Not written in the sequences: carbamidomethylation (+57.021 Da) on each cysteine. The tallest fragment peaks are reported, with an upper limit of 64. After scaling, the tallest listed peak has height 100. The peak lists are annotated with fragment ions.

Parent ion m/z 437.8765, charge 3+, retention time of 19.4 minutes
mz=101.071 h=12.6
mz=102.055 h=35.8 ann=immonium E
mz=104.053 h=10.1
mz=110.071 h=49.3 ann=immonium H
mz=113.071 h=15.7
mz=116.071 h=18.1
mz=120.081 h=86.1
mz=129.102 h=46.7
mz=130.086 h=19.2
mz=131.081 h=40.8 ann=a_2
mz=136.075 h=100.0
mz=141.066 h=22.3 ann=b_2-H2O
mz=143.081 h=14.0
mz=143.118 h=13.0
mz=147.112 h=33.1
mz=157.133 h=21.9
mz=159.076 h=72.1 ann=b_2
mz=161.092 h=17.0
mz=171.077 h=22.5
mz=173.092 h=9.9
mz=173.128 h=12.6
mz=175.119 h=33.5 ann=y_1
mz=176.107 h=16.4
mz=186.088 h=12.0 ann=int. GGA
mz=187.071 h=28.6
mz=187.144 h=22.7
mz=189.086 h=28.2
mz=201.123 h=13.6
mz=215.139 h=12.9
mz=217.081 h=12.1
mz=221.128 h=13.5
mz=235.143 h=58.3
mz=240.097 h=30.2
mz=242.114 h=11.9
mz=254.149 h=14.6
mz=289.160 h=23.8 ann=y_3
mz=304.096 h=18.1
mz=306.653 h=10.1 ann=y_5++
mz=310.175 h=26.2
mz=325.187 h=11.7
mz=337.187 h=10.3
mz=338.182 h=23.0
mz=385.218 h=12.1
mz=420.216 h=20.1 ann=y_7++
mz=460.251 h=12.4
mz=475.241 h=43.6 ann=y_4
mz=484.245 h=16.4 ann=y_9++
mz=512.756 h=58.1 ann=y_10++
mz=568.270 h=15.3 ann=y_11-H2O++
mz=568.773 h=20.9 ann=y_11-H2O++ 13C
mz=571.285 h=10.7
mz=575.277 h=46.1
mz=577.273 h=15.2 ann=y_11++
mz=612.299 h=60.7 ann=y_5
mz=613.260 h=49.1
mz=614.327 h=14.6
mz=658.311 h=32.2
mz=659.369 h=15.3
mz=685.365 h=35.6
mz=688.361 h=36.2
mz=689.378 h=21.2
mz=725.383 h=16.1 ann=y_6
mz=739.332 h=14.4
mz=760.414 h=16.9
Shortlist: {"ASEGGANIHWGGR": "high"}
Elemental formula: C55H82N20O18
Precursor error: -3.0 ppm
Explained intensity: 34%
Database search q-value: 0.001
Precursor neutral mass: 1310.608 Da

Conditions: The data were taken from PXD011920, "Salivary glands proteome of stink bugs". Experimental condition: material: salivary glands (mature females); extract: soluble protein, trypsin digest. The peptides come from proteins digested with trypsin. Recorded on Q Exactive Plus.